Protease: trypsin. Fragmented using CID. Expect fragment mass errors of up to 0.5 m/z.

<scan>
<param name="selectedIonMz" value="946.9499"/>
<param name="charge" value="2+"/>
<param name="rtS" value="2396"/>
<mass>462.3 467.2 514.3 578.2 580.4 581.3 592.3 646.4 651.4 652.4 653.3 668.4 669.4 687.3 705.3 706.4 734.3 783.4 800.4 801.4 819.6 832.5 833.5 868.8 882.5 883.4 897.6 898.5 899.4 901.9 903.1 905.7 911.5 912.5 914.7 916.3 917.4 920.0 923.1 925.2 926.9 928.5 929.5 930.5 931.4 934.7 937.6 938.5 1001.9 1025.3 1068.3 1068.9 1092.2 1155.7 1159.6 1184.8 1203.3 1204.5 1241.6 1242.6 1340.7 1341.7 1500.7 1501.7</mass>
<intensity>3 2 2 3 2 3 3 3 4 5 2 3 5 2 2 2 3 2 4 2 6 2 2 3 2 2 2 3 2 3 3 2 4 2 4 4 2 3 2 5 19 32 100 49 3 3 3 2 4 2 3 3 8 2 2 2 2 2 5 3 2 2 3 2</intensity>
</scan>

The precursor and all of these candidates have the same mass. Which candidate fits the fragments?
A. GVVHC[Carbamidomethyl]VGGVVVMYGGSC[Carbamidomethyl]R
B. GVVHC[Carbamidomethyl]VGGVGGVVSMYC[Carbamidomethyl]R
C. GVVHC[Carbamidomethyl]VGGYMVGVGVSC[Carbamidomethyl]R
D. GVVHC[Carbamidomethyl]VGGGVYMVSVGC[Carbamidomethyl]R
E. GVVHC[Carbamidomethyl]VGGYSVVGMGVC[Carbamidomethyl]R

GVVHC[Carbamidomethyl]VGGYMVGVGVSC[Carbamidomethyl]R, labeled C. Matches among the b and y ions: 9 for A, 9 for B, 14 for C, 9 for D and 8 for E.

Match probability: 99%
Assigned peaks:
| m/z | ion |
|---|---|
| 578.2 | y5 |
| 734.3 | y7 |
| 833.5 | y8 |
| 1241.6 | y12 |
| 1340.7 | y13 |
| 1500.7 | y14 |
| 652.4 | b6 |
| 929.5 | b9 |
| 1159.6 | b11 |
| 911.5 | b9-H2O |
| 653.3 | b6 M+1 |
| 912.5 | b9-H2O M+1 |
| 930.5 | b9 M+1 |
| 1242.6 | y12 M+1 |
| 1341.7 | y13 M+1 |
| 1501.7 | y14 M+1 |